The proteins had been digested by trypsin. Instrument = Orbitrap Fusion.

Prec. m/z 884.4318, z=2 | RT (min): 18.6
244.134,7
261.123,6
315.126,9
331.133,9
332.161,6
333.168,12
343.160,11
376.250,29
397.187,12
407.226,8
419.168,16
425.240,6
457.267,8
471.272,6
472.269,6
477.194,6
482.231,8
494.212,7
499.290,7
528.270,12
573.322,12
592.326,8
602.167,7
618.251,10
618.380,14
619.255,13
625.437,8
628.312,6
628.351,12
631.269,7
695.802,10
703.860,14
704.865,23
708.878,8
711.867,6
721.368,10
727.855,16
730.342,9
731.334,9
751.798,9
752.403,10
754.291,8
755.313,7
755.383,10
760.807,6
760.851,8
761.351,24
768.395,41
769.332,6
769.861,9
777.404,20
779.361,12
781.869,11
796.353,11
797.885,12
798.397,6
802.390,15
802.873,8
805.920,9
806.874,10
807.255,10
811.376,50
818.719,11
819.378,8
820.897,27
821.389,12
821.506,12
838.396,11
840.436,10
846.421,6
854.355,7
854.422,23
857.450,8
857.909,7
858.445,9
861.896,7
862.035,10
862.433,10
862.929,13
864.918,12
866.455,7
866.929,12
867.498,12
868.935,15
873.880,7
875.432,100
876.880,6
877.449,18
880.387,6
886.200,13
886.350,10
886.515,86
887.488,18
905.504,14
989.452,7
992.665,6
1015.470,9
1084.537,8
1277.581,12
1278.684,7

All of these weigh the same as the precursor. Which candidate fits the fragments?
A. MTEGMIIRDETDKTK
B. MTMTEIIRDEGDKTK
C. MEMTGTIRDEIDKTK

Option A, MTEGMIIRDETDKTK. b and y ions matched to peaks: 8 for A, 5 for B and 4 for C.

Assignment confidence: 99%
Fragment ions:
- p-H2O++, 875.432
- b14++, 811.376
- y13++, 768.395
- y3, 376.250
- y12++, 703.860
- b11, 1277.581
- y6, 721.368
- y5, 592.326
- b13++, 760.851
- y7-NH3, 819.378
- b14-NH3++, 802.873